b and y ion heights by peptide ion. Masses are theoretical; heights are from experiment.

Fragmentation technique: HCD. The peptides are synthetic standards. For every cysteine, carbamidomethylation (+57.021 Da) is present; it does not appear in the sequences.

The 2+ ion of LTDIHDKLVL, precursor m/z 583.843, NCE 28
132.1019 = 612 [y1+]
215.1390 = 338 [b2+]
231.1703 = 288 [y2+]
330.1660 = 409 [b3+]
362.7213 = 66 [y6++]
419.2633 = 78 [y7++]
468.7611 = 376 [b8++]
476.7767 = 177 [y8++]
518.2953 = 999 [b9++]
527.3006 = 434 [y9++]
580.3090 = 90 [b5+]
587.3763 = 90 [y5+]
695.3359 = 78 [b6+]
724.4352 = 319 [y6+]
823.4308 = 296 [b7+]
936.5149 = 624 [b8+]
952.5462 = 206 [y8+]
1035.5834 = 151 [b9+]
1053.5939 = 137 [y9+]

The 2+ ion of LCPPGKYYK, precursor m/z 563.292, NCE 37
147.1128 = 840 [y1+]
274.1220 = 328 [b2+]
310.1761 = 159 [y2+]
378.2080 = 71 [y6++]
426.7343 = 164 [y7++]
473.2395 = 89 [y3+]
658.3559 = 140 [y5+]
755.4086 = 471 [y6+]
852.4614 = 999 [y7+]

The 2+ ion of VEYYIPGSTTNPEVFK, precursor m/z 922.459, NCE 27
147.1128 = 4 [y1+]
229.1183 = 107 [b2+]
392.1816 = 270 [b3+]
393.2496 = 6 [y3+]
555.2449 = 214 [b4+]
588.7984 = 72 [y11++]
619.3450 = 68 [y5+]
645.3405 = 24 [y12++]
668.3290 = 73 [b5+]
733.3879 = 16 [y6+]
765.3818 = 3 [b6+]
834.4356 = 15 [y7+]
935.4833 = 19 [y8+]
1022.5153 = 14 [y9+]
1079.5367 = 34 [y10+]
1176.5895 = 999 [y11+]
1289.6736 = 54 [y12+]
1452.7369 = 17 [y13+]
1615.8003 = 6 [y14+]

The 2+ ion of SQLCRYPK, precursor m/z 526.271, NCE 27
147.1128 = 630 [y1+]
216.0979 = 999 [b2+]
244.1656 = 562 [y2+]
329.1819 = 107 [b3+]
404.6922 = 95 [b6++]
407.2289 = 90 [y3+]
418.7260 = 220 [y6++]
482.7553 = 256 [y7++]
489.2126 = 79 [b4+]
563.3300 = 115 [y4+]
645.3137 = 240 [b5+]
723.3607 = 530 [y5+]
808.3770 = 588 [b6+]
836.4447 = 966 [y6+]

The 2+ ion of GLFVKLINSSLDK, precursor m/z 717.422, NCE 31
147.1128 = 249 [y1+]
171.1128 = 127 [b2+]
262.1397 = 248 [y2+]
318.1812 = 999 [b3+]
375.2238 = 87 [y3+]
417.2496 = 238 [b4+]
462.2558 = 84 [y4+]
509.3006 = 243 [y9++]
545.3446 = 26 [b5+]
549.2878 = 122 [y5+]
558.8348 = 114 [y10++]
632.3690 = 311 [y11++]
658.4286 = 217 [b6+]
663.3308 = 283 [y6+]
688.9110 = 44 [y12++]
771.5127 = 116 [b7+]
776.4149 = 482 [y7+]
889.4989 = 799 [y8+]
972.5877 = 26 [b9+]
1017.5939 = 787 [y9+]
1059.6198 = 31 [b10+]
1116.6624 = 216 [y10+]
1263.7307 = 84 [y11+]
1287.7307 = 75 [b12+]

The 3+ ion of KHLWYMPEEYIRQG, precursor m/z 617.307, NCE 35
204.0979 = 49 [y2+]
237.1452 = 10 [y4++]
266.1612 = 335 [b2+]
283.1659 = 11 [b4++]
318.6768 = 24 [y5++]
360.1990 = 430 [y3+]
364.6976 = 97 [b5++]
379.2452 = 221 [b3+]
430.2178 = 98 [b6++]
473.2831 = 485 [y4+]
478.7442 = 60 [b7++]
496.2458 = 661 [y8++]
561.7661 = 31 [y9++]
565.3245 = 135 [b4+]
607.7868 = 14 [b9++]
636.3464 = 771 [y5+]
728.3879 = 314 [b5+]
765.3890 = 941 [y6+]
859.4283 = 289 [b6+]
894.4316 = 567 [y7+]
956.4811 = 29 [b7+]
991.4843 = 999 [y8+]
1085.5237 = 25 [b8+]
1122.5248 = 33 [y9+]
1214.5663 = 13 [b9+]

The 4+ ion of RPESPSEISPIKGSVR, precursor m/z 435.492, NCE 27
175.1190 = 40 [y1+]
192.1055 = 6 [b3++]
235.6215 = 28 [b4++]
252.8291 = 19 [y7+++]
254.1611 = 197 [b2+]
273.6715 = 69 [y5++]
281.8398 = 21 [y8+++]
284.1479 = 26 [b5++]
319.5344 = 8 [y9+++]
327.6639 = 23 [b6++]
330.2136 = 24 [y6++]
361.2194 = 21 [y3+]
378.7400 = 500 [y7++]
383.2037 = 314 [b3+]
392.1852 = 12 [b7++]
418.2408 = 420 [y4+]
422.2560 = 643 [y8++]
423.9102 = 389 [y12+++]
441.2419 = 7 [b12+++]
452.9209 = 11 [y13+++]
470.2358 = 999 [b4+]
478.7980 = 336 [y9++]
492.2433 = 6 [b9++]
522.2825 = 7 [b15+++]
543.3193 = 440 [y10++]
546.3358 = 291 [y5+]
567.2885 = 9 [b5+]
586.8353 = 624 [y11++]
635.3617 = 192 [y12++]
654.3206 = 104 [b6+]
659.4199 = 59 [y6+]
678.8777 = 9 [y13++]
756.4727 = 227 [y7+]
783.3632 = 147 [b7+]
843.5047 = 132 [y8+]
956.5887 = 20 [y9+]
1085.6313 = 6 [y10+]